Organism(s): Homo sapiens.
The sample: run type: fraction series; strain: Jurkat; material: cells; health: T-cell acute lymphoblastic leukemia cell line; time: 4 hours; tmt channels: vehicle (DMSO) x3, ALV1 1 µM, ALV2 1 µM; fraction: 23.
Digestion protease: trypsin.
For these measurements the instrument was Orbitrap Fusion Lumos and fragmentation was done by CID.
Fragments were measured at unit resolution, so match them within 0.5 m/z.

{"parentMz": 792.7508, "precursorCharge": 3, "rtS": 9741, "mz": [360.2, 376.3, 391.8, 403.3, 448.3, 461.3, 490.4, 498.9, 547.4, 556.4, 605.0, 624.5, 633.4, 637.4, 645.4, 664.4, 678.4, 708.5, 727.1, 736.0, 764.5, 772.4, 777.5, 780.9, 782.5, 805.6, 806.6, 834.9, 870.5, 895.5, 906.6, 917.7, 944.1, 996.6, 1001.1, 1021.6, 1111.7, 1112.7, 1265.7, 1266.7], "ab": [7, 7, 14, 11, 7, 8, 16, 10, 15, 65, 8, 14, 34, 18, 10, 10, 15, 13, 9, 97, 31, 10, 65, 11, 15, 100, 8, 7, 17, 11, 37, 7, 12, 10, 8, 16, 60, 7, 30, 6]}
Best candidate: (tmt)-PNFGHLTDPFDTPAFNK(tmt) (prob. 0.99)
Formula: C105[13C]8H164N24[15N]2O30
Calculated monoisotopic mass: 2375.2316 Da
Precursor mass error: -0.4 ppm
Share of listed intensity explained: 93%
Cleavages seen: 13 of 16
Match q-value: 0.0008
Taxon: Homo sapiens
Neutral mass: 2375.231 Da
Residues the ladder does not order: P1-G4
Peak identities: y1 (376.3), b5^2 (391.8), y5^2 (403.3), b6^2 (448.3), y2 (490.4), b7^2 (498.9), b8-H2O^2 (547.4), b8^2 (556.4), b9^2 (605.0), y9-H2O^2 (624.5), y9^2 (633.4), y3 (637.4), b4 (645.4), b10^2 (678.4), y4 (708.5), b11-H2O^2 (727.1), b11^2 (736.0), b5-H2O (764.5), b12-H2O^2 (777.5), b5 (782.5), y5 (805.6), y5+i (806.6), b13^2 (834.9), b14^2 (870.5), y6 (906.6), b15^2 (944.1), b7 (996.6), b16^2 (1001.1), y7 (1021.6), b8 (1111.7), b8+i (1112.7), y9 (1265.7), y9+i (1266.7)